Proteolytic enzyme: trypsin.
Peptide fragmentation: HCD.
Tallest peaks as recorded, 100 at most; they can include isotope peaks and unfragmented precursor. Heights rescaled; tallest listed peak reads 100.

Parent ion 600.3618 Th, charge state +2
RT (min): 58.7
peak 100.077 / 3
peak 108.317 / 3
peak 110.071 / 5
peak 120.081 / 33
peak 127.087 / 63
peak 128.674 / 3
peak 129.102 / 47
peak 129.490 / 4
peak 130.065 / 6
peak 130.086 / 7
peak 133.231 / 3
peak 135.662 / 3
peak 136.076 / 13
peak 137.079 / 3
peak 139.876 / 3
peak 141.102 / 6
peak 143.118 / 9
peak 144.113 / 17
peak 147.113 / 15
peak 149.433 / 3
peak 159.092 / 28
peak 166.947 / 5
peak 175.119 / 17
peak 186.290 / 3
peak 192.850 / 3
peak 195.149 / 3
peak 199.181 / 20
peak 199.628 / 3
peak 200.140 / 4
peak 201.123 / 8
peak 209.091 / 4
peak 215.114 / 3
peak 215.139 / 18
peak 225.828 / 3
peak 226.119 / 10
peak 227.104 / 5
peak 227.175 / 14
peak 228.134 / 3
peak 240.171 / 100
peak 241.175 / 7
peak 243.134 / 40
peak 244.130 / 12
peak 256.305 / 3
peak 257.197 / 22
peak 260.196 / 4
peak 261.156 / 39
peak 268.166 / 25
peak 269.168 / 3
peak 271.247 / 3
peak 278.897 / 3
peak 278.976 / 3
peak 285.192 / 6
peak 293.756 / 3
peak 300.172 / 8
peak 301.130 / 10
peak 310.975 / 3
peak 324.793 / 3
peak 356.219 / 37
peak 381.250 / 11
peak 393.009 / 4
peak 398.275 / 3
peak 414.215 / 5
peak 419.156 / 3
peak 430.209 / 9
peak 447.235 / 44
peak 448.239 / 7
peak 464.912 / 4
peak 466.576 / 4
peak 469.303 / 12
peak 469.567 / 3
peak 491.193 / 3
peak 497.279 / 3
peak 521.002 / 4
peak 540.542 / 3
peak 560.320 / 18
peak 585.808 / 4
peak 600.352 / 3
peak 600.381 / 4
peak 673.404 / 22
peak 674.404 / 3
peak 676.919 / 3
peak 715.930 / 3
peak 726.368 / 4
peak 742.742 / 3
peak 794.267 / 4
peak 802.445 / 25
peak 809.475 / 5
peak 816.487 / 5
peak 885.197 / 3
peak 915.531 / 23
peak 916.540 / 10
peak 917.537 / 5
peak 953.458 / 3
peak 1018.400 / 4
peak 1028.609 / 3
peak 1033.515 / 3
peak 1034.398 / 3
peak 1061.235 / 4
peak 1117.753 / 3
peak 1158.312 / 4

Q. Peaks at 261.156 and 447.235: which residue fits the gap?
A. The residue mass of tryptophan (W) is 186.079, which matches the gap of 186.079.

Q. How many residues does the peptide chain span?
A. 9 residues long.

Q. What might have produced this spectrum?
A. (carb)-KLLELLWNK
Probability: 0.95
Also possible: nothing close

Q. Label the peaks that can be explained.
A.
147.113,y1+
261.156,y2+
447.235,y3+
560.320,y4+
673.404,y5+
802.445,y6+
915.531,y7+
1028.609,y8+
285.192,b2+
398.275,b3+
129.102,y1-H2O+
130.086,y1-NH3+
244.130,y2-NH3+
430.209,y3-NH3+
268.166,b2-NH3+
381.250,b3-NH3+
144.113,a1+
257.197,a2+
356.219,LLE internal
414.215,LWN internal
469.303,LLEL internal
159.092,immonium W
269.168,b2-NH3+ iso1
448.239,y3+ iso1
674.404,y5+ iso1
916.540,y7+ iso1
917.537,y7+ iso2

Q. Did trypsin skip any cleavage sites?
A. 1, on the C-terminal side of K1.

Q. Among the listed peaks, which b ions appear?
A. b2 and b3.